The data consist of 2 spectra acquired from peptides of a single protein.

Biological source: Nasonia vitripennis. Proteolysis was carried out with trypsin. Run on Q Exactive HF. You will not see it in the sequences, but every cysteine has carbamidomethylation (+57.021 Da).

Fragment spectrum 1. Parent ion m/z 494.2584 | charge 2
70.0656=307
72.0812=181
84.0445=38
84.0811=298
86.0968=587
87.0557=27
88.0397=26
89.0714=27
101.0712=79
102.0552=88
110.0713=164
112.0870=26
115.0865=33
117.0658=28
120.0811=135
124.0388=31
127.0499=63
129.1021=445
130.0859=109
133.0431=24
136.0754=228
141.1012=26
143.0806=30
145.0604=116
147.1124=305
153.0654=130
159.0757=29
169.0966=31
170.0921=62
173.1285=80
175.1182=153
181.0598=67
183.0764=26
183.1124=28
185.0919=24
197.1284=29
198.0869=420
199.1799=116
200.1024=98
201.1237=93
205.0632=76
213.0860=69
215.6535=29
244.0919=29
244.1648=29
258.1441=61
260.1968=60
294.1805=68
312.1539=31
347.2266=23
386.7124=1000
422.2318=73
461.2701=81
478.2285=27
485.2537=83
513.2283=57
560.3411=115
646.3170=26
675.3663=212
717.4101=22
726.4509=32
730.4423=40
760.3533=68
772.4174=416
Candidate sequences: {"GSAPDVNSIK": 0.99}
Identified fragments:
386.71	y7(2+)
86.10	immonium L/I
129.10	y1-H2O
198.09	b3-H2O
772.42	y7
70.07	immonium P
147.11	y1
84.08	immonium K-NH3
675.37	y6
72.08	immonium V
145.06	b2
560.34	y5
130.09	y1-NH3
201.12	internal SI
485.25	parent-H2O(2+)
461.27	y4
173.13	internal SI-CO
422.23	y8(2+)
213.09	internal PD
127.05	b2-H2O
260.20	y2
513.23	internal PDVNS
169.10	internal AP
312.15	internal PDV
159.08	internal SA
117.07	a2
183.11	internal SI-H2O
87.06	immonium N
88.04	immonium D
141.10	internal AP-CO
185.09	internal PD-CO
347.23	y3

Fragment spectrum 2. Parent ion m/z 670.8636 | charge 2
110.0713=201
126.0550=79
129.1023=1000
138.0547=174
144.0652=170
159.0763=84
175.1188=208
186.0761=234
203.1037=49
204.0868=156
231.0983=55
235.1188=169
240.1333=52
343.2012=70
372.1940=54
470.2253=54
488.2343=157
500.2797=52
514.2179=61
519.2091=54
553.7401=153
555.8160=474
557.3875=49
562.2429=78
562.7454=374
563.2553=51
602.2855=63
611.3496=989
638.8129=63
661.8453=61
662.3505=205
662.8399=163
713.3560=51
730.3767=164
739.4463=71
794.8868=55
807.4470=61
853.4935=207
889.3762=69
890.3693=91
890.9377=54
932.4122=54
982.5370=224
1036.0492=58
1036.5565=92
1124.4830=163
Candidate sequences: {"TEKENKPPIER": 0.99}
Identified fragments:
611.35	y5
555.82	y9(2+)
982.54	y8
175.12	y1
853.49	y7
662.35	parent-NH3(2+)
730.38	b6
488.23	b4
739.45	y6
602.29	b5
661.85	parent-H2O(2+)
231.10	b2
470.23	b4-H2O
500.28	internal KENK
713.36	b6-NH3
203.10	a2

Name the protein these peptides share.
CHK kinase-like domain-containing protein (A0A7M7IU12).

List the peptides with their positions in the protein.
TEKENKPPIER (242-252), GSAPDVNSIK (370-379).

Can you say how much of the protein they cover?
That is 21 of 412 residues, so 5%.